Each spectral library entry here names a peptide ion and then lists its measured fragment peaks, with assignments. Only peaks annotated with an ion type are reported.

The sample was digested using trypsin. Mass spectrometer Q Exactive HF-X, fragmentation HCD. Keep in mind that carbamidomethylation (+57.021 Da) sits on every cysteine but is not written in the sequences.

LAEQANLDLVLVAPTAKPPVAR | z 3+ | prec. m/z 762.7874
157.1357;46 = a2
185.1311;72 = b2
201.0906;20 = int. AE
240.1007;21 = int. EQ-H2O
258.1121;24 = int. EQ
314.1777;23 = b3
468.7916;33 = y9 2+
504.3122;33 = y10 2+
539.3382;50 = y5
610.3903;30 = y12 2+
659.9255;22 = y13 2+
773.9803;40 = y15 2+
830.5251;16 = y16 2+
887.5457;31 = y17 2+
923.0643;32 = y18 2+
923.5660;39 = y18 2+ 13C
936.5764;100 = y9
1007.6143;57 = y10
1106.6827;28 = y11
1219.7659;24 = y12
Estimated confidence: near certain

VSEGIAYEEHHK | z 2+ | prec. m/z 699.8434
102.0564;11 = E immonium
110.0730;15 = H immonium
129.1040;13 = y1-H2O
147.1144;20 = y1
159.1154;18 = a2
169.0992;18 = b2-H2O
187.1105;29 = b2
217.0844;10 = int. SE
267.1137;16 = int. EH
274.1059;27 = int. SEG
284.1757;24 = y2
298.1433;15 = b3-H2O
373.1774;29 = b4
387.1936;19 = int. SEGI
421.2378;18 = y3
542.2670;19 = y9 2+
550.2781;15 = y4
597.7858;12 = y10-H2O 2+
606.7938;18 = y10 2+
650.3117;38 = y11 2+
679.3195;22 = y5
690.8478;12 = precursor-H2O 2+
842.3928;50 = y6
895.4174;11 = y7-H2O
913.4189;100 = y7
1083.5411;31 = y9
1212.5699;11 = y10
1299.6042;10 = y11
Estimated confidence: near certain

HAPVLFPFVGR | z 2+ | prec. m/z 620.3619
110.0730;24 = H immonium
120.0826;2 = F immonium
169.1357;5 = int. PV-CO
175.1213;2 = y1
181.1107;47 = a2
185.1665;2 = int. VL-CO
197.1309;5 = int. PV
209.1060;100 = b2
213.1627;2 = int. VL
310.2163;3 = int. PVL
457.2833;2 = int. PVLF
516.3109;3 = y9 2+
558.3110;2 = y5-NH3
575.3369;11 = y5
611.3578;2 = precursor-H2O 2+
722.4090;8 = y6
835.4921;9 = y7
934.5656;4 = y8
1031.6163;93 = y9
1102.6552;7 = y10
Estimated confidence: near certain

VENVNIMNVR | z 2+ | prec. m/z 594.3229
102.0567;6 = E immonium
175.1215;10 = y1
186.1263;29 = int. NV-CO
201.1261;56 = a2
214.1215;29 = int. NV
226.0858;5 = int. EN-H2O
229.1214;54 = b2
244.0963;10 = int. EN
274.1913;6 = y2
343.1657;45 = b3
388.2362;14 = y3
414.2405;8 = a4
442.2352;7 = b4
519.2778;50 = y4
632.3639;32 = y5
729.3804;8 = y6-NH3
746.4073;100 = y6
845.4767;29 = y7
942.4937;7 = y8-NH3
959.5215;66 = y8
1071.5383;5 = y9-NH3
1088.5687;11 = y9
Estimated confidence: near certain

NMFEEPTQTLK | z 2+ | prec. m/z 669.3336
104.0546;22 = M immonium
120.0826;55 = F immonium
129.1042;12 = y1-H2O
130.0882;7 = y1-NH3
147.1148;14 = y1
218.0988;100 = a2
229.0675;12 = b2-NH3
246.0940;64 = b2
249.1268;13 = int. FE-CO
260.2008;8 = y2
277.1221;23 = int. FE
309.1600;6 = int. PTQ-H2O
327.1707;10 = int. PTQ
361.2491;12 = y3
376.1368;10 = b3-NH3
393.1642;44 = b3
406.1668;10 = int. FEE
428.2189;8 = int. PTQT
489.3121;6 = y4
522.2074;5 = b4
590.3611;5 = y5
687.4128;90 = y6
798.4474;18 = y7-H2O
816.4579;32 = y7
927.4890;15 = y8-H2O
945.5018;54 = y8
1074.5623;5 = y9-H2O
1092.5720;79 = y9
Estimated confidence: near certain

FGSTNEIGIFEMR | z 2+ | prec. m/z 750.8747
120.0827;54 = F immonium
175.1215;39 = y1
177.1043;16 = a2
205.1003;46 = b2
306.1635;36 = y2
435.2082;16 = y3
582.2767;54 = y4
619.2424;16 = b6-NH3
695.3640;18 = y5
865.4717;100 = y7
994.5143;41 = y8
1108.5602;37 = y9
1209.6082;16 = y10
Estimated confidence: near certain